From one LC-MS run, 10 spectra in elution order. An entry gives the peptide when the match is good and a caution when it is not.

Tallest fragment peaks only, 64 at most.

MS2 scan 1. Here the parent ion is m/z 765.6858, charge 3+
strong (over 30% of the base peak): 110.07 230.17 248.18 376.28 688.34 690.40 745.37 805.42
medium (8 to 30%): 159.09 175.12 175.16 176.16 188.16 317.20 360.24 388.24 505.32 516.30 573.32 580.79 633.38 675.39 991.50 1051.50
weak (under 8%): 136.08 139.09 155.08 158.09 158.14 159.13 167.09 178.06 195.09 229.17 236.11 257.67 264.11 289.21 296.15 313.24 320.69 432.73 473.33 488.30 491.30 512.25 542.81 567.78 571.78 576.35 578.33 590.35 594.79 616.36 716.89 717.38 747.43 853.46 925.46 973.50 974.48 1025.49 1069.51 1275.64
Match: (tmt)-SAQGDGPT(ph)SGHWDGGAEK(tmt)
Certainty: 60%
Alternative assignments: (tmt)-SAQGDGPTS(ph)GHWDGGAEK(tmt) (40%)
Source protein: TBC1 domain family member 20 (TBC1D20, Q96BZ9); Taxon: Homo sapiens
Matched peaks (top candidate): 110.07: imm. H; 155.08: internal GP; 159.09: imm. W; 167.09: internal GH-CO; 195.09: internal GH; 230.17: tag ion; 289.21: a1; 317.20: b1; 360.24: a2; 376.28: y1; 388.24: b2; 488.30: a3; 505.32: y2; 516.30: b3; 573.32: b4; 576.35: y3; 633.38: y4; 688.34: b5; 690.40: y5; 745.37: b6; 805.42: y6; 925.46: b8-H3PO4; 973.50: y7-H2O; 974.48: y7-NH3; 991.50: y7; 1069.51: b10-H3PO4

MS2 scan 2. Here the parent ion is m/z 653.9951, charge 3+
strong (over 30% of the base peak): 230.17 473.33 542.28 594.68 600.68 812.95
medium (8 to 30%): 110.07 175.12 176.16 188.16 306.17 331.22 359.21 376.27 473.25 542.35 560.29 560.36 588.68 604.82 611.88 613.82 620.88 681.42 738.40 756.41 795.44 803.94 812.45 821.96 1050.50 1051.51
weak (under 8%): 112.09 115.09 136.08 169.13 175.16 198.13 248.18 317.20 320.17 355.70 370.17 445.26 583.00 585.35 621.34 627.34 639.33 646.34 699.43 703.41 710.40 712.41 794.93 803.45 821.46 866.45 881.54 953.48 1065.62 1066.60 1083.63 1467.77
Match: (tmt)-ENS(ph)PVQS(ph)IRSPK(tmt)
Certainty: 55%
Alternative assignments: (tmt)-ENS(ph)PVQSIRS(ph)PK(tmt) (25%); (tmt)-ENSPVQS(ph)IRS(ph)PK(tmt) (15%)
Source protein: Treslin (TICRR, Q7Z2Z1); Taxon: Homo sapiens
Matched peaks (top candidate): 112.09: imm. R-NH3; 230.17: tag ion; 331.22: a1; 359.21: b1; 376.27: y1; 445.26: a2; 473.25: b2; 473.33: y2; 542.28: b3-H3PO4; 542.35: y3-H2O; 560.36: y3; 611.88: y9-H3PO4²⁺; 621.34: parent-H3PO4³⁺; 639.33: b4-H3PO4; 699.43: y4-NH3; 738.40: b5-H3PO4; 866.45: b6-H3PO4

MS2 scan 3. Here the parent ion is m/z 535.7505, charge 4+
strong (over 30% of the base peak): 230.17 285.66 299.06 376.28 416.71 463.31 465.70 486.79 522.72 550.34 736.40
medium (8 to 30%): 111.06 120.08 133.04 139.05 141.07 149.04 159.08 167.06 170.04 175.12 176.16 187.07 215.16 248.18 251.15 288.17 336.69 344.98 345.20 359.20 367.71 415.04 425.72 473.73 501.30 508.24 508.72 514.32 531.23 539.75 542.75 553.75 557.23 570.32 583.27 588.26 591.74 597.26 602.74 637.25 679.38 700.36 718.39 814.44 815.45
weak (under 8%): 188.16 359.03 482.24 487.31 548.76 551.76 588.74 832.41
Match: (tmt)-RDS(ph)FDNC(cam)SLGESSK(tmt)
Certainty: 99%
Alternative assignments: none
Mods: a TMT 6/10/11-plex tag on the N-terminus, phosphorylation on S3, carbamidomethylation on C7 and a TMT 6/10/11-plex tag on K14; Source protein: Telomere-associated protein RIF1 (RIF1, Q5UIP0); Taxon: Homo sapiens; Stretches of unproven order: R1-D2, S3-D5, S8-L9
Matched peaks: 120.08: imm. F; 133.04: imm. C(cam); 159.08: internal GE-CO; 187.07: internal GE; 230.17: tag ion; 251.15: b2²⁺; 285.66: b3-H3PO4²⁺; 359.20: b4-H3PO4²⁺; 376.28: y1; 416.71: b5-H3PO4²⁺; 463.31: y2; 465.70: b5²⁺; 473.73: b6-H3PO4²⁺; 501.30: b2; 522.72: b6²⁺; 550.34: y3; 553.75: b7-H3PO4²⁺; 570.32: b3-H3PO4; 597.26: b8-H3PO4²⁺; 602.74: b7²⁺; 637.25: b8-H2O²⁺; 679.38: y4; 718.39: y5-H2O; 736.40: y5; 832.41: b5-H3PO4

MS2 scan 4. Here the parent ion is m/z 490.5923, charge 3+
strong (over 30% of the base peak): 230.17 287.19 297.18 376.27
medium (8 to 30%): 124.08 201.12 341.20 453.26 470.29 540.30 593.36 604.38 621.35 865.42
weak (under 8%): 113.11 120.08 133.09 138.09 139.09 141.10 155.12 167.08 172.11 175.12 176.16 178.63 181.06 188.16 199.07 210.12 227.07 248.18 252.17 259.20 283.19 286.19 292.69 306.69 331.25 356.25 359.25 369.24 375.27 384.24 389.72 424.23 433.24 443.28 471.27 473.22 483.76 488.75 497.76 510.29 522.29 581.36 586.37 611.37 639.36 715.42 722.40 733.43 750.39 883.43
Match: (tmt)-GPSS(ph)VEDIK(tmt)
Certainty: 75%
Alternative assignments: (tmt)-GPS(ph)SVEDIK(tmt) (25%)
Source protein: Nucleophosmin (NPM1, P06748); Taxon: Homo sapiens
Matched peaks (top candidate): 230.17: tag ion; 259.20: a1; 287.19: b1; 356.25: a2; 359.25: y1-NH3; 376.27: y1; 384.24: b2; 443.28: a3; 453.26: b3-H2O; 471.27: b3; 540.30: b4-H3PO4; 586.37: y3-H2O; 604.38: y3; 639.36: b5-H3PO4; 715.42: y4-H2O; 733.43: y4; 883.43: b7-H3PO4

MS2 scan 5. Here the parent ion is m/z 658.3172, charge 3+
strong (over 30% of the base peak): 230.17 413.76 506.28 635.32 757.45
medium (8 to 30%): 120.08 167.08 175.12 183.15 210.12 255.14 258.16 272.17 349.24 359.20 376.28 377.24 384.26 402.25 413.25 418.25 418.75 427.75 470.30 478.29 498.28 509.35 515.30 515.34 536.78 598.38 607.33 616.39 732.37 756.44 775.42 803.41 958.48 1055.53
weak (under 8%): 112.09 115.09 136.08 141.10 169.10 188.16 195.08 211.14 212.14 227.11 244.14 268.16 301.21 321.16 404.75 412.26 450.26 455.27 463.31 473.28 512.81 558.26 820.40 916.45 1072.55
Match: (tmt)-FEEPAPLS(ph)YDSRPR
Certainty: 98%
Alternative assignments: none
Mods: a TMT 6/10/11-plex tag on the N-terminus and phosphorylation on S8; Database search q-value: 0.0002; Source protein: Tight junction protein 1 (TJP1, Q07157); Taxon: Homo sapiens; Stretches of unproven order: P6-D10, S11-R12
Matched peaks: 112.09: imm. R-NH3; 120.08: imm. F; 136.08: imm. Y; 141.10: internal PA-CO; 169.10: internal PA; 175.12: y1; 183.15: internal PL-CO; 211.14: internal PL; 230.17: tag ion; 244.14: internal SR; 255.14: y2-NH3; 258.16: y4²⁺; 272.17: y2; 349.24: a1; 377.24: b1; 478.29: a2; 498.28: y4-NH3; 506.28: b2; 515.30: y4; 536.78: y9-H3PO4²⁺; 607.33: a3; 635.32: b3; 732.37: b4; 775.42: a5; 803.41: b5; 1072.55: y9-H3PO4

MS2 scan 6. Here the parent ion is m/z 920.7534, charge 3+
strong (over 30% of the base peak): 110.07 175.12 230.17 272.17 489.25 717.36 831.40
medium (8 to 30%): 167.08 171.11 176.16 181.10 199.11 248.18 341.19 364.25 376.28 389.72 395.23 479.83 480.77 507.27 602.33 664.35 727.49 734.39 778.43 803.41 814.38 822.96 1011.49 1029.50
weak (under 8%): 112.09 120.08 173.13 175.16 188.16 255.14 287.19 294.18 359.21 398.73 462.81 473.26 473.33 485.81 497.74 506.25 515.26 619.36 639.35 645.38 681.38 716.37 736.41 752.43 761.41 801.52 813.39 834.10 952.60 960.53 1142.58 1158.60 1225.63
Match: (tmt)-GSDIDNPTLTVM(ox)DIS(ph)PPSRS(ph)PR
Certainty: 85%
Alternative assignments: (tmt)-GSDIDNPTLT(ph)VM(ox)DISPPSRS(ph)PR (10%)
Mods: a TMT 6/10/11-plex tag on the N-terminus, oxidation on M12, phosphorylation on S15 and phosphorylation on S20; Source protein: Mitogen-activated protein kinase kinase kinase 2 (MAP3K2, Q9Y2U5); Taxon: Homo sapiens; Stretches of unproven order: S2-D3, P7-T8, T10-S20
Matched peaks (top candidate): 112.09: imm. R-NH3; 171.11: internal PT-CO; 175.12: y1; 181.10: internal PT-H2O; 199.11: internal PT; 230.17: tag ion; 255.14: y2-NH3; 272.17: y2; 287.19: b1; 341.19: y3-H3PO4; 389.72: y7-H3PO4²⁺; 489.25: b3; 602.33: b4; 681.38: y6-H3PO4; 717.36: b5; 778.43: y7-H3PO4; 803.41: a6; 813.39: b6-H2O; 814.38: b6-NH3; 831.40: b6; 1011.49: b8-H2O; 1029.50: b8; 1142.58: b9; 1225.63: b10-H2O

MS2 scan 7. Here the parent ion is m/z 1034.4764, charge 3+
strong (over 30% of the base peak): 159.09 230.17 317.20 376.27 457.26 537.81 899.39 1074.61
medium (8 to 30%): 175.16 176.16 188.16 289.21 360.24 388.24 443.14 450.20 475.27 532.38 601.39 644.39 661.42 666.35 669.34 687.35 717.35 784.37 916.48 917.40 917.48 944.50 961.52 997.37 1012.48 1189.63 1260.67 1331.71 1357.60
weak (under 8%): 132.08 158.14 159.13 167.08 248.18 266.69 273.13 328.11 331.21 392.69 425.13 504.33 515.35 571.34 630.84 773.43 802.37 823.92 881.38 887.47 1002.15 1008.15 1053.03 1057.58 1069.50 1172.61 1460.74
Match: (tmt)-SAS(ph)PDDDLGSSNWEAADLGNEERK(tmt)
Certainty: 99%
Alternative assignments: none
Mods: a TMT 6/10/11-plex tag on the N-terminus, phosphorylation on S3 and a TMT 6/10/11-plex tag on K24; Source protein: Small acidic protein (SMAP, O00193); Taxon: Homo sapiens; Stretches of unproven order: S3-D7, L8-N12, G19-E21
Matched peaks: 159.09: imm. W; 230.17: tag ion; 266.69: y2²⁺; 289.21: a1; 317.20: b1; 328.11: internal PDD; 331.21: y3²⁺; 360.24: a2; 376.27: y1; 388.24: b2; 443.14: internal PDDD; 457.26: b3-H3PO4; 515.35: y2-NH3; 532.38: y2; 537.81: y7²⁺; 630.84: y9²⁺; 644.39: y3-NH3; 661.42: y3; 666.35: y10²⁺; 669.34: b5-H3PO4; 773.43: y4-NH3; 784.37: b6-H3PO4; 823.92: y12²⁺; 887.47: y5-NH3; 899.39: b7-H3PO4; 944.50: y6-NH3; 961.52: y6; 997.37: b7; 1012.48: b8-H3PO4; 1053.03: y17²⁺; 1057.58: y7-NH3; 1069.50: b9-H3PO4; 1074.61: y7; 1172.61: y8-NH3; 1189.63: y8; 1260.67: y9; 1331.71: y10; 1357.60: y22²⁺; 1460.74: y11

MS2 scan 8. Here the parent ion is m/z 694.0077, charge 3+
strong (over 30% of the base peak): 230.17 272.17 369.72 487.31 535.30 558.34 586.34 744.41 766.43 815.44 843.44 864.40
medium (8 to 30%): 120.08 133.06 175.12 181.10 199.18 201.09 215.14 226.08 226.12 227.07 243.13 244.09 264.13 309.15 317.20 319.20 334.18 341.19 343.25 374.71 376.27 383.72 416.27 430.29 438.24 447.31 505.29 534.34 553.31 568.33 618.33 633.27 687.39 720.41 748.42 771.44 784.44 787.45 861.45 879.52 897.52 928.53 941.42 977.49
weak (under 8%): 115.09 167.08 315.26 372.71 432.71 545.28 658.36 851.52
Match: (tmt)-SVAAEGALLPQT(ph)PPS(ph)PR
Certainty: 99%
Alternative assignments: none
Mods: a TMT 6/10/11-plex tag on the N-terminus, phosphorylation on T12 and phosphorylation on S15; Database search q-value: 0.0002; Source protein: Ras-specific guanine nucleotide-releasing factor RalGPS2 (RALGPS2, Q86X27); Taxon: Homo sapiens; Stretches of unproven order: L9-T12, P13-S15
Matched peaks: 175.12: y1; 230.17: tag ion; 272.17: y2; 317.20: b1; 341.19: y3-H3PO4; 416.27: b2; 438.24: y4-H3PO4; 487.31: b3; 535.30: y5-H3PO4; 558.34: b4; 633.27: y5; 687.39: b5; 744.41: b6; 787.45: a7; 815.44: b7; 928.53: b8; 941.42: y8-H3PO4

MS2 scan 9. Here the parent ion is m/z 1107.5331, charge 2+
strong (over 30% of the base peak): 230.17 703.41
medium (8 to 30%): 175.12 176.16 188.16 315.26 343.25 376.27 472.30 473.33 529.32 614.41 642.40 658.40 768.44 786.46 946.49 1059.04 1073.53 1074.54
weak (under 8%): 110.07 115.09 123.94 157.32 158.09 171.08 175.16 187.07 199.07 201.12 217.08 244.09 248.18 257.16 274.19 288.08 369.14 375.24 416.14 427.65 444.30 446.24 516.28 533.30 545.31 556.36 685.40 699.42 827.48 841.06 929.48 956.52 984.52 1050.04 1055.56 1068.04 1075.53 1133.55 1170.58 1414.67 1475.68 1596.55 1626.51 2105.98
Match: (tmt)-LEGLGSS(ph)EADQDGLASTVR
Certainty: 90%
Alternative assignments: (tmt)-LEGLGS(ph)SEADQDGLASTVR (5%)
Mods: a TMT 6/10/11-plex tag on the N-terminus and phosphorylation on S7; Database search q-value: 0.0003; Source protein: Cytoskeleton-associated protein 4 (CKAP4, Q07065); Taxon: Homo sapiens; Stretches of unproven order: S7-D10, Q11-D12, G13-L14, A15-S16
Matched peaks (top candidate): 158.09: y1-NH3; 175.12: y1; 187.07: internal EG; 201.12: internal TV; 230.17: tag ion; 244.09: internal DQ; 257.16: y2-NH3; 274.19: y2; 315.26: a1; 343.25: b1; 375.24: y3; 416.14: internal DQDG; 444.30: a2; 472.30: b2; 516.28: y5-NH3; 529.32: b3; 533.30: y5; 614.41: a4; 642.40: b4; 685.40: y7-H2O; 699.42: b5; 703.41: y7; 768.44: b6-H2O; 786.46: b6; 946.49: y9; 984.52: b8-H3PO4; 1055.56: b9-H3PO4; 1170.58: b10-H3PO4

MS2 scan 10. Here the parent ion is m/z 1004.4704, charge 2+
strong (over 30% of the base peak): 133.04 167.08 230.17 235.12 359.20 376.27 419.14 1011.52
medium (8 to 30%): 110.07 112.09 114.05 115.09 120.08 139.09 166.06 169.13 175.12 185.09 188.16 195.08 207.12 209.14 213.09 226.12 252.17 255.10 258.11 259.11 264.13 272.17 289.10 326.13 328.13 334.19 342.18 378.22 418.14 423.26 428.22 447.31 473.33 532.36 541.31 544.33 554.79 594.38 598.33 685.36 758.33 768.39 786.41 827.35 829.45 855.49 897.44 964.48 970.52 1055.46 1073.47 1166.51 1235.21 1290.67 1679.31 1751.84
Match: (ac)-AETEERS(ph)LDNFFAK(tmt)
Certainty: 95%
Alternative assignments: (ac)-AET(ph)EERSLDNFFAK(tmt) (5%)
Mods: acetylation on the N-terminus, phosphorylation on S7 and a TMT 6/10/11-plex tag on K14; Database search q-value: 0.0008; Source protein: Protein CDV3 homolog (CDV3, Q9UKY7); Taxon: Homo sapiens; Stretches of unproven order: E2-R6, S7-L8, N10-F11
Matched peaks (top candidate): 112.09: imm. R-NH3; 114.05: b1; 120.08: imm. F; 230.17: tag ion; 326.13: b3-H2O; 376.27: y1; 447.31: y2; 594.38: y3; 758.33: b6; 827.35: b7-H3PO4; 855.49: y5; 970.52: y6; 1055.46: b9-H3PO4

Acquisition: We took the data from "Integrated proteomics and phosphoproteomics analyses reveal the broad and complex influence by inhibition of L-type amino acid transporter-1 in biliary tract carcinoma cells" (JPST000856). The biological material was derived from Homo sapiens. Cells treated with JPH203 for 1 day; proteins digested, TMT-labelled, phosphopeptides enriched by immobilized metal affinity chromatography (IMAC) or whole proteome analysed; fractionated; LC-MS/MS on Q Exactive with MS2-based TMT quantitation. The peptides come from proteins digested with trypsin. Spectra from Q Exactive.